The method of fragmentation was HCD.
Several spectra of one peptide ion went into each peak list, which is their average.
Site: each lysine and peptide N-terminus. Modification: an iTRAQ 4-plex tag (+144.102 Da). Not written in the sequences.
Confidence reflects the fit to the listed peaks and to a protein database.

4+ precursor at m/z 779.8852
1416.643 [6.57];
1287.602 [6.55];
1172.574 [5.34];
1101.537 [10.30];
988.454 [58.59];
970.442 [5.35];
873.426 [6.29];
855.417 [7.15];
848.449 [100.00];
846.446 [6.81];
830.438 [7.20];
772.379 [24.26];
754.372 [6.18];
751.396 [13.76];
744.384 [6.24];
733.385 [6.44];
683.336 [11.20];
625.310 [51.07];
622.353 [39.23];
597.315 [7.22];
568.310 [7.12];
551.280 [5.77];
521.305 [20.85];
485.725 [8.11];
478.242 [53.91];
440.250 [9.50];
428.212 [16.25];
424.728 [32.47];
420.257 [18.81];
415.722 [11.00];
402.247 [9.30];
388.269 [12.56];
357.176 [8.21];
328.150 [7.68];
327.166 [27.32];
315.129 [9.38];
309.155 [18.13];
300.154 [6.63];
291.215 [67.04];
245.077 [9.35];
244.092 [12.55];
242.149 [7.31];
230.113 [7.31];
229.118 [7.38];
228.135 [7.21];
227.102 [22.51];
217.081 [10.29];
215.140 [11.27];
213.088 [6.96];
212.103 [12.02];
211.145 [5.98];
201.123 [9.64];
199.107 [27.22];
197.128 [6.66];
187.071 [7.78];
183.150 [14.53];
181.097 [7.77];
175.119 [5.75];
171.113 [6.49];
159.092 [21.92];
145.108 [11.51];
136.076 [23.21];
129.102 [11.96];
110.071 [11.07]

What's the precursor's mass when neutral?
From (m/z − 1.00728) × 4 we get 3115.512 Da.

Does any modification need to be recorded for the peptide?
None to report.

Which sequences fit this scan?
AFDFFTDLADEPTQLQDAVPETTEK (99%)

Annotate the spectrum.
y_1 = 291.215, y_2 = 420.257, y_3 = 521.305, y_4 = 622.353, y_5 = 751.396, y_6 = 848.449, y_6++ = 424.728, b_3 = 478.242, b_4 = 625.310, b_5 = 772.379, b_6 = 873.426, b_7 = 988.454, b_8 = 1101.537, b_9 = 1172.574, b_10 = 1287.602, b_11 = 1416.643, y_2-H2O = 402.247, y_5-H2O = 733.385, y_6-H2O = 830.438, y_6-H2O++ = 415.722, b_5-H2O = 754.372, b_6-H2O = 855.417, b_7-H2O = 970.442, a_4 = 597.315, a_5 = 744.384, internal AV = 171.113, internal PT-H2O = 181.097, internal AD = 187.071, internal VP = 197.128, internal PT = 199.107, internal DL-CO = 201.123, internal TQ-H2O = 212.103, internal TD = 217.081, internal EP = 227.102, internal DL = 229.118, internal TQ = 230.113, internal QL = 242.149, internal QD = 244.092, internal DE = 245.077, internal DLA = 300.154, internal PTQ-H2O = 309.155, internal QDA = 315.129, internal PTQ = 327.166, internal EPT = 328.150, internal LQD = 357.176, internal LQDA = 428.212, internal PTQL = 440.250, internal PTQLQ = 568.310, internal PTQLQD = 683.336, whole tag = 145.108